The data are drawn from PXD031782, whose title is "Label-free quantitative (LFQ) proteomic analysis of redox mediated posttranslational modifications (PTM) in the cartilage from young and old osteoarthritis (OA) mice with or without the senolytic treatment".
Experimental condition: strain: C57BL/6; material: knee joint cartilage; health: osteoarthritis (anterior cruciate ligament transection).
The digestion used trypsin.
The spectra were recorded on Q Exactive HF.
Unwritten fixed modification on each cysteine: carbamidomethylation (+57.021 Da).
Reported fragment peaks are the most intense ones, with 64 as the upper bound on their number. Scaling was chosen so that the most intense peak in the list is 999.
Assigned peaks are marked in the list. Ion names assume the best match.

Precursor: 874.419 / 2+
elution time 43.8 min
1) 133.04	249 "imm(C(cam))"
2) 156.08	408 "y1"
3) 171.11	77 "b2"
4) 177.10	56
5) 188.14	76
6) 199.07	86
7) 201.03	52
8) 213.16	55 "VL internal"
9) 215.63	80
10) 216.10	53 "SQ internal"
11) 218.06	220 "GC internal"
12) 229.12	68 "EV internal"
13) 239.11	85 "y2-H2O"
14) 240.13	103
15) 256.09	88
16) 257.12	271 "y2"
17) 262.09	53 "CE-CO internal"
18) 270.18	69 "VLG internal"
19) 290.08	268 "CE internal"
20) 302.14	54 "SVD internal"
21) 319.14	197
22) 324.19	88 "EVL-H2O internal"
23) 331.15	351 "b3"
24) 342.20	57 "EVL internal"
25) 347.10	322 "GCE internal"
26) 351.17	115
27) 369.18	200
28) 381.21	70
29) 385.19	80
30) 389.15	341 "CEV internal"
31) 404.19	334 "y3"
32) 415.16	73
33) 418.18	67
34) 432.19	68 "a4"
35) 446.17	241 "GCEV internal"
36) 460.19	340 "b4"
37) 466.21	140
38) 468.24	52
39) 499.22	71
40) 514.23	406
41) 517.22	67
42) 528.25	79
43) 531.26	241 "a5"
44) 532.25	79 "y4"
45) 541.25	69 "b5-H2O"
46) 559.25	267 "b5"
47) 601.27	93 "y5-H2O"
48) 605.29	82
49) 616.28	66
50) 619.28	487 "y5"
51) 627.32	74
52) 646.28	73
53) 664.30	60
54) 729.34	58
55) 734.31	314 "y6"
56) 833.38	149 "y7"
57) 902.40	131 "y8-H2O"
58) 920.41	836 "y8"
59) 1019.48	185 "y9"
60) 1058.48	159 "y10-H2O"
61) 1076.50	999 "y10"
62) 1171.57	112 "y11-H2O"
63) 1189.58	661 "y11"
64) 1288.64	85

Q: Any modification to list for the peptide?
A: The answer is no.

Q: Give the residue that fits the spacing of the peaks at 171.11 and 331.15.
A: Gap of 160.04 observed, consistent with residue mass 160.03 for cysteine (C) with carbamidomethylation.

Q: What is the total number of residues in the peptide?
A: It has 16 residues.

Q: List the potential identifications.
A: LGCEVLGVSVDSQFTH (near certain, 99%)

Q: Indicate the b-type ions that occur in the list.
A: b2, b3, b4 and b5.